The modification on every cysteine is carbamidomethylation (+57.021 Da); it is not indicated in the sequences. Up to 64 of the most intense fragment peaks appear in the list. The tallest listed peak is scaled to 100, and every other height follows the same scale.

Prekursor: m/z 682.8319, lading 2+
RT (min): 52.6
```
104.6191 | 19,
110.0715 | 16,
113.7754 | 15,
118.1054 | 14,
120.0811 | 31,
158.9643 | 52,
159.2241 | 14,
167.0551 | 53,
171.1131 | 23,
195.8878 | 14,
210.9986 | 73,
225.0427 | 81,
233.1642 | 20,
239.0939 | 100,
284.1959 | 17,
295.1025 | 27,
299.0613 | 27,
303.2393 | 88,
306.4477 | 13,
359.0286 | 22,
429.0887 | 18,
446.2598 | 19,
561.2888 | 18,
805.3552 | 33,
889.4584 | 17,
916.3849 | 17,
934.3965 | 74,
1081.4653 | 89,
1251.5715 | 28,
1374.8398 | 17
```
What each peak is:
immonium F 120.0811
b2 171.1131
b3 284.1959
y4 446.2598
y5 561.2888
y7 805.3552
y8-H2O 916.3849
y8 934.3965
y9 1081.4653
y11 1251.5715
Call: LGLFEDEDGIEK
Assignment confidence: 99%
Lower-ranked matches: none
Mods: none
Elemental formula: C60H93N13O23
Mass error: -1.1 ppm
Share of listed intensity explained: 33%
Protein match: Membrane protein (pilM, P74186)
Protein positions: 133-144
Measured neutral mass: 1363.649 Da
Residues whose order the peaks leave open: D6-E7, G9-K12

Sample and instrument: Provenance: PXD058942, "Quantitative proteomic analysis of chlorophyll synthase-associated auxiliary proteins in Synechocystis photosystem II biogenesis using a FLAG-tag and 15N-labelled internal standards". Organism(s): Synechocystis sp. PCC 6803. Recorded for this sample: strain: FLAG-ChlG/ΔchlG/ΔhliC; genotype: FLAG-tagged ChlG, chlG deletion, hliC knockout; material: thylakoid membranes; treatment: high light (300 µmol photons m-2 s-1); time: 2 h high light; medium: BG11; extract: anti-FLAG pulldown of FLAG-ChlG complexes. For digestion, trypsin was used. The peptides were measured on Q Exactive HF.